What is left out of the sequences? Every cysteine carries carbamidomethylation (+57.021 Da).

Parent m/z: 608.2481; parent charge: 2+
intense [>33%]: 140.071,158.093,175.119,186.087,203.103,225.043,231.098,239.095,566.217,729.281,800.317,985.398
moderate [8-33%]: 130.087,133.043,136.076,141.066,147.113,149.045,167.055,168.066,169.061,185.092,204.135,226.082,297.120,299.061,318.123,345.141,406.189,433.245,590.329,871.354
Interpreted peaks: 175.119 [y1], 406.189 [y3], 566.217 [y4], 729.281 [y5], 800.317 [y6], 871.354 [y7], 985.398 [y8], 231.098 [b2], 345.141 [b3], 158.093 [y1-NH3], 318.123 [y2-NH3], 203.103 [a2], 186.087 [int(NA)], 133.043 [immonium C(cam)], 136.076 [immonium Y]
Proposed peptide: TENAAYCACR (secure, 99%)
Monoisotopic mass: 1214.4808 Da; Precursor mass error: +0.7 ppm; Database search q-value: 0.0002; Protein match: Prolow-density lipoprotein receptor-related protein 1 (LRP1, F6PMY4); Species: Equus caballus; Precursor neutral mass: 1214.482 Da

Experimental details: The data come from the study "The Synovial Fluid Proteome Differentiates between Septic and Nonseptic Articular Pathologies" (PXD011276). Sample species: Equus caballus. Synovial fluid treated with hyaluronidase, low-abundance proteins enriched with ProteoMiner beads, on-bead trypsin digestion with RapiGest; nano-LC C18 2 h gradient, Q Exactive HF positive DDA top12 HCD; Progenesis QI label-free quantification. Sample conditions: material: synovial fluid; health: healthy; collection: post mortem, abattoir; extract: ProteoMiner low-abundance protein enrichment, on-bead tryptic digest. Cleaved with trypsin.